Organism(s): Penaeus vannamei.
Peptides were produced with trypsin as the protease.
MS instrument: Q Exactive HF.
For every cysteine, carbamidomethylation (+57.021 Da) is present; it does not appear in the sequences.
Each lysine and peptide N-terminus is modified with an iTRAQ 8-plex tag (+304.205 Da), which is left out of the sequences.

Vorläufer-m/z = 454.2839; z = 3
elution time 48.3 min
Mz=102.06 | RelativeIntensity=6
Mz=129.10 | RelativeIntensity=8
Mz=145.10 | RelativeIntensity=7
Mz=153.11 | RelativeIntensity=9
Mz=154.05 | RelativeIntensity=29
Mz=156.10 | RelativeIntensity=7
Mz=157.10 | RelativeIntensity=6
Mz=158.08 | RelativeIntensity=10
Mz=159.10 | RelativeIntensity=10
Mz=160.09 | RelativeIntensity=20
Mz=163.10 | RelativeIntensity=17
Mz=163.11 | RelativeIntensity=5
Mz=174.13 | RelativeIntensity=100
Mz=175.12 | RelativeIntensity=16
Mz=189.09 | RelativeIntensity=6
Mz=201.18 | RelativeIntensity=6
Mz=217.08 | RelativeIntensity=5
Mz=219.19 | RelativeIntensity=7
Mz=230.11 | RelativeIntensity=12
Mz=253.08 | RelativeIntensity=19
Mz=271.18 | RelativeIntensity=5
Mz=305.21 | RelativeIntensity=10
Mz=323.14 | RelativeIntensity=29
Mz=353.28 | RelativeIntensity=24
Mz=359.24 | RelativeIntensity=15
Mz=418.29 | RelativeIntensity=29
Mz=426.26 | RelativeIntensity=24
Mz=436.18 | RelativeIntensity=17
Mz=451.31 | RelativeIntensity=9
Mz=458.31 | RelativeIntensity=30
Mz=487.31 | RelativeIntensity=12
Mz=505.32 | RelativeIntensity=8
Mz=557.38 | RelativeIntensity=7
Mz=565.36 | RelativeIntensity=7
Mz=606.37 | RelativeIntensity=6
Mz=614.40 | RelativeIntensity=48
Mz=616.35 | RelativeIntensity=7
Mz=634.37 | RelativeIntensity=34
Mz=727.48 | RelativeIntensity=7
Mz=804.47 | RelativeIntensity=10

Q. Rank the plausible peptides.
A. ISEIGVVALR - 99%

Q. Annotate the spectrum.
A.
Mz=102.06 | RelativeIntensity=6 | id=imm(E)
Mz=129.10 | RelativeIntensity=8 | id=?
Mz=145.10 | RelativeIntensity=7 | id=?
Mz=153.11 | RelativeIntensity=9 | id=?
Mz=154.05 | RelativeIntensity=29 | id=?
Mz=156.10 | RelativeIntensity=7 | id=?
Mz=157.10 | RelativeIntensity=6 | id=?
Mz=158.08 | RelativeIntensity=10 | id=?
Mz=159.10 | RelativeIntensity=10 | id=?
Mz=160.09 | RelativeIntensity=20 | id=?
Mz=163.10 | RelativeIntensity=17 | id=?
Mz=163.11 | RelativeIntensity=5 | id=?
Mz=174.13 | RelativeIntensity=100 | id=?
Mz=175.12 | RelativeIntensity=16 | id=y1
Mz=189.09 | RelativeIntensity=6 | id=?
Mz=201.18 | RelativeIntensity=6 | id=?
Mz=217.08 | RelativeIntensity=5 | id=?
Mz=219.19 | RelativeIntensity=7 | id=?
Mz=230.11 | RelativeIntensity=12 | id=?
Mz=253.08 | RelativeIntensity=19 | id=?
Mz=271.18 | RelativeIntensity=5 | id=y2-NH3
Mz=305.21 | RelativeIntensity=10 | id=?
Mz=323.14 | RelativeIntensity=29 | id=?
Mz=353.28 | RelativeIntensity=24 | id=?
Mz=359.24 | RelativeIntensity=15 | id=y3
Mz=418.29 | RelativeIntensity=29 | id=b1
Mz=426.26 | RelativeIntensity=24 | id=?
Mz=436.18 | RelativeIntensity=17 | id=?
Mz=451.31 | RelativeIntensity=9 | id=?
Mz=458.31 | RelativeIntensity=30 | id=y4
Mz=487.31 | RelativeIntensity=12 | id=b2-H2O
Mz=505.32 | RelativeIntensity=8 | id=b2
Mz=557.38 | RelativeIntensity=7 | id=y5
Mz=565.36 | RelativeIntensity=7 | id=?
Mz=606.37 | RelativeIntensity=6 | id=a3
Mz=614.40 | RelativeIntensity=48 | id=y6
Mz=616.35 | RelativeIntensity=7 | id=?
Mz=634.37 | RelativeIntensity=34 | id=b3
Mz=727.48 | RelativeIntensity=7 | id=y7
Mz=804.47 | RelativeIntensity=10 | id=b5

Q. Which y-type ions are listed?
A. y1, y3, y4, y5, y6 and y7.